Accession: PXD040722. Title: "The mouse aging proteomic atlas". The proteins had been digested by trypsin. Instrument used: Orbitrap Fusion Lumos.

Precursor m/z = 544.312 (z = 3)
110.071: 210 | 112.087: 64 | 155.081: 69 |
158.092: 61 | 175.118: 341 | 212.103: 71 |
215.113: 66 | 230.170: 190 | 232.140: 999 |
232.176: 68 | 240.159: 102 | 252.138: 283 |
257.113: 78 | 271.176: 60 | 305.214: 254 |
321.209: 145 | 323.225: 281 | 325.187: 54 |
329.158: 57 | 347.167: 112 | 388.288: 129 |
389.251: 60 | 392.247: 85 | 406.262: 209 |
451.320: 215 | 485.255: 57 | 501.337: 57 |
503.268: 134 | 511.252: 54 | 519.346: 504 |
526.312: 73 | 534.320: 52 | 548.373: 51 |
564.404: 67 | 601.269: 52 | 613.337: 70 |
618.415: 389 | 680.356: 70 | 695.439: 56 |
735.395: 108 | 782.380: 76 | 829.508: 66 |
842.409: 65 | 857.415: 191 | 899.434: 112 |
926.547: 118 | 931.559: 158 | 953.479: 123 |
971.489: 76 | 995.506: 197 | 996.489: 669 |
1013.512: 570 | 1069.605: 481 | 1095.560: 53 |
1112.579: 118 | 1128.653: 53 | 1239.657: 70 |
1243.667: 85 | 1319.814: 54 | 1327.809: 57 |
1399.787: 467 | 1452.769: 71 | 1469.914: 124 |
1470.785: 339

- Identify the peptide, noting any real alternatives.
  [TMTpro]-TIVPGGLADRDGR
Assignment confidence: confident

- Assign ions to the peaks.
  m/z 232.140: y2+
m/z 996.489: y10-NH3+
m/z 1013.512: y10+
m/z 519.346: b2+
m/z 1399.787: b11+
m/z 618.415: b3+
m/z 175.118: y1+
m/z 252.138: y4++
m/z 305.214: tag ion
m/z 406.262: b1+
m/z 995.506: y10-H2O+
m/z 503.268: y4+
m/z 1112.579: y11+
m/z 347.167: y3+
m/z 899.434: y9-NH3+
m/z 212.103: int PGG
m/z 613.337: y12++
m/z 155.081: int PG
m/z 215.113: y2-NH3+
m/z 829.508: b6+
m/z 842.409: y8-NH3+
m/z 112.087: imm(R-NH3)
m/z 158.092: y1-NH3+
m/z 485.255: y4-H2O+
m/z 501.337: b2-H2O+
m/z 329.158: y3-H2O+
m/z 511.252: int PGGLAD
m/z 325.187: int PGGL
m/z 1095.560: y11-NH3+
m/z 1128.653: b9+
m/z 601.269: y5-NH3+

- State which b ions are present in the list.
  b1, b2, b3, b6, b9 and b11.

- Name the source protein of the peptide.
  InaD-like protein (Patj, Q63ZW7), residues 274 to 286.

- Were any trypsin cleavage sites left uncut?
  1; cleavage was missed after R10.